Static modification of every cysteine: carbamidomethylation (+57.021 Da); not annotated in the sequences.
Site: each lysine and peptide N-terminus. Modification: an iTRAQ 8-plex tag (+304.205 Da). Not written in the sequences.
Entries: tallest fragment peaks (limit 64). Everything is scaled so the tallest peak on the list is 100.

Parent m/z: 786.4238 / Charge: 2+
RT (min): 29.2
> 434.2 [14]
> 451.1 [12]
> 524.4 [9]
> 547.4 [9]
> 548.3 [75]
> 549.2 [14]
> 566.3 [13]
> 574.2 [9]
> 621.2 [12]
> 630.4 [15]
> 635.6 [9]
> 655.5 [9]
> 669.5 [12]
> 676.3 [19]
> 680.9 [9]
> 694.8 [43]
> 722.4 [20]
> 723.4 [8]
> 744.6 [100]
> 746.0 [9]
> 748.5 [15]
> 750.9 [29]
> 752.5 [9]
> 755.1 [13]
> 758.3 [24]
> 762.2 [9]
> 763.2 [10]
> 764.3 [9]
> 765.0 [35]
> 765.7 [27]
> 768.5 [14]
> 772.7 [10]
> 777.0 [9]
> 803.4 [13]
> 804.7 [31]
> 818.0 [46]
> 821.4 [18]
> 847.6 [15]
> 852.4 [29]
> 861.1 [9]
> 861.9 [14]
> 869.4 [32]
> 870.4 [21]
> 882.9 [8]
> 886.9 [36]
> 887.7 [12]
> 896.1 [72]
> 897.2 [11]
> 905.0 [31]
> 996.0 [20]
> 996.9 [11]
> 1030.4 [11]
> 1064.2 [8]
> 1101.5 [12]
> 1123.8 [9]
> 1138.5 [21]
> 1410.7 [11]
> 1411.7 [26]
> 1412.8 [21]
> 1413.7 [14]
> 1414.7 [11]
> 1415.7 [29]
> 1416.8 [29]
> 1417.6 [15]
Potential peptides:
#1 ELEWSVTTFR: 0.90
PTMs: only the fixed ones | Formula: C65[13C]7H110N17[15N]O21 | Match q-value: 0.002 | Protein: Tricalbin-2 (TCB2, P48231) | Residues: 905-914 | Species: Saccharomyces cerevisiae | Measured neutral mass: 1570.833 Da | Stretches of unproven order: W4-V6, T7-R10
Assignments: 434.2 b1+; 524.4 y4+; 547.4 b2+; 676.3 b3+; 896.1 y7+; 897.2 y7+ isotope; 1030.4 b6-H2O+; 1138.5 y9+

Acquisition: Organism: Saccharomyces cerevisiae. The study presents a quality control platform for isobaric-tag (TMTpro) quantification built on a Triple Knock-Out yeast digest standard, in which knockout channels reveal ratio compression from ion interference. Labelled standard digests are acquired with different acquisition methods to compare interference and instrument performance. Proteins were cut into peptides with trypsin. For these spectra the fragmentation method was CID. Fragment tolerance: 0.5 m/z.